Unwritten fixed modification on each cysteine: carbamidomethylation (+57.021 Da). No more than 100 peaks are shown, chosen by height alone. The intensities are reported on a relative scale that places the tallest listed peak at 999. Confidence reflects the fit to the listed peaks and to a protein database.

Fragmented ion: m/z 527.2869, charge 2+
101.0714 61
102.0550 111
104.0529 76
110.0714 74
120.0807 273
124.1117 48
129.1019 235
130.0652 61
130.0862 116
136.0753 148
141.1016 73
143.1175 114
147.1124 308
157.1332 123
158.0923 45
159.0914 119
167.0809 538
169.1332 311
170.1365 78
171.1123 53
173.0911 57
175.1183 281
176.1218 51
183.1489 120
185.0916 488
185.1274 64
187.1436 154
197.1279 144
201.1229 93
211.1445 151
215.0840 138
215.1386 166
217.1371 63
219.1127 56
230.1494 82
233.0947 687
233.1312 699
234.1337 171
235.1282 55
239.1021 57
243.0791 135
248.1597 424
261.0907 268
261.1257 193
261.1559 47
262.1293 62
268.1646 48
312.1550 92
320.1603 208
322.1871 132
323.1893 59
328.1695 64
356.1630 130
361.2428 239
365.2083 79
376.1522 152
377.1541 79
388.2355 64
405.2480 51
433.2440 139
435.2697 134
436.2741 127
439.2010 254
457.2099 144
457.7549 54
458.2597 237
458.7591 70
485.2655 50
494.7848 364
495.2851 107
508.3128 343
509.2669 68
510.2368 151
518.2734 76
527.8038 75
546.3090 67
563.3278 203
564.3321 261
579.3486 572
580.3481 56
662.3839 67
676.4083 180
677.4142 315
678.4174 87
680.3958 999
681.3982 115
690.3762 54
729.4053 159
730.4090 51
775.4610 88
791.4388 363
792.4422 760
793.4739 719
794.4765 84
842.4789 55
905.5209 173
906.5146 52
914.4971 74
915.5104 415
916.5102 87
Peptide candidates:
  EMLTAFLTK, 99%
Mods: none
Explained intensity: 37%
Source protein: Cytochrome P450 (AXG93_4332s1080, A0A176W3V8)
Taxon: Marchantia polymorpha
Measured neutral mass: 1052.559 Da
Ions assigned: 102.0550 = a1; 104.0529 = immonium M; 120.0807 = immonium F; 129.1019 = y1-H2O; 130.0862 = y1-NH3; 147.1124 = y1; 230.1494 = y2-H2O; 233.0947 = a2; 243.0791 = b2-H2O; 248.1597 = y2; 261.0907 = b2; 320.1603 = internal TAF; 356.1630 = b3-H2O; 361.2428 = y3; 388.2355 = y7-H2O++; 433.2440 = internal LTAF; 457.2099 = b4-H2O; 508.3128 = y4; 579.3486 = y5; 580.3481 = y5 isotope; 662.3839 = y6-H2O; 680.3958 = y6; 681.3982 = y6 isotope; 793.4739 = y7; 794.4765 = y7 isotope

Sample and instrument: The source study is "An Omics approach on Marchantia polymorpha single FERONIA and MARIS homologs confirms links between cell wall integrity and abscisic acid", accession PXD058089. The sample derives from Marchantia polymorpha. Sample conditions: run type: fraction series; material: thallus with rhizoids; pooled conditions: Tak-1, Tak-2, Mpfer-1, Mpmri-1; extract: strong cation exchange fractionation; fraction: SCX fraction 8. The peptides result from digestion with trypsin. Note that the data were acquired on Q Exactive Plus with HCD fragmentation.